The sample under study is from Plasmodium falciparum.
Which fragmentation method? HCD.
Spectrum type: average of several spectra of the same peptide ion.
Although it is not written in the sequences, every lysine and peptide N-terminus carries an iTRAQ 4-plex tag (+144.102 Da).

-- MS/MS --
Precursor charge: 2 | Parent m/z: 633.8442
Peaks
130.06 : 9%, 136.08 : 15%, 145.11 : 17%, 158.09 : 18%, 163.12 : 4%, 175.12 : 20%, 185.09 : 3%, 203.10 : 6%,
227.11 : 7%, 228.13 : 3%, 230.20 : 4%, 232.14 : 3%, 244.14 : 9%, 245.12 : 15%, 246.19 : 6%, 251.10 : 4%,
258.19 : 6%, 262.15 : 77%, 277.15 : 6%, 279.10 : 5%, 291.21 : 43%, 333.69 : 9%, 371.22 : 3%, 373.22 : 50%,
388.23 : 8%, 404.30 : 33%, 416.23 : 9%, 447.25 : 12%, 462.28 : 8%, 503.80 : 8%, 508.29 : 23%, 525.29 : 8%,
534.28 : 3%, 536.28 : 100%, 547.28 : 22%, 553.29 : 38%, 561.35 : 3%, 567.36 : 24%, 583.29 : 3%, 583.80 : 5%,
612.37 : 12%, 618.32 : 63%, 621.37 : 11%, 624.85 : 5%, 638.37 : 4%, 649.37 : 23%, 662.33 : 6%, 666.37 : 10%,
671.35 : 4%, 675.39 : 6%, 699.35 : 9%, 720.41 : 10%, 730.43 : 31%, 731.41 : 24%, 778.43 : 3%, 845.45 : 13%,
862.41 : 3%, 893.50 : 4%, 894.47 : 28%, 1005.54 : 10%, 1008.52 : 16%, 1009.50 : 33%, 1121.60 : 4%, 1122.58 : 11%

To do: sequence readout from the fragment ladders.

Given a precursor m/z of 633.8442 and a charge of 2+, the neutral mass equals 1265.674 Da.

y series, read from the C-terminus, starting from water plus a proton (19.018):
y1 175.12: +156.10 = R
y2 262.15: +87.03 = S
y 547.28: +285.13 = a gap (could be E + R, or V + W, in either order)
y 618.32: +71.04 = A
y 731.41: +113.09 = L/I
y 894.47: +163.06 = Y
y 1009.50: +115.03 = D
Spacing between the final y ion and MH+: 257.18 = L/I with the terminal +144.10

b series read N-terminus first; origin at a proton (1.007):
b1 258.19: +257.18 = L/I with the terminal +144.10
b2 373.22: +115.03 = D
b3 536.28: +163.06 = Y
b4 649.37: +113.09 = L/I
b5 720.41: +71.04 = A
b 1005.54: +285.13 = a gap (could be E + R, or V + W, in either order)
From the end of the b ladder to the whole peptide (MH+, less water): 243.13 = a gap (could be R + S, in either order)

That gives LDYLA<285.13>SR; these steps do not settle the rest. Any L could be I.

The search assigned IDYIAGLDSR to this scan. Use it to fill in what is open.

- GLD: calculated 285.132, observed 285.13
The whole peptide comes to 1265.674 Da, against 1265.674 measured.

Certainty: 99%
Labelled peaks:
175.12  y1
262.15  y2
547.28  y5
618.32  y6
731.41  y7
894.47  y8
1009.50  y9
258.19  b1
373.22  b2
536.28  b3
649.37  b4
720.41  b5
1005.54  b8
158.09  y1-NH3
244.14  y2-H2O
245.12  y2-NH3
230.20  a1
508.29  a3
621.37  a4
624.85  prec-H2O^2
251.10  internal DY-CO
279.10  internal DY
136.08  Y immonium
145.11  cleaved tag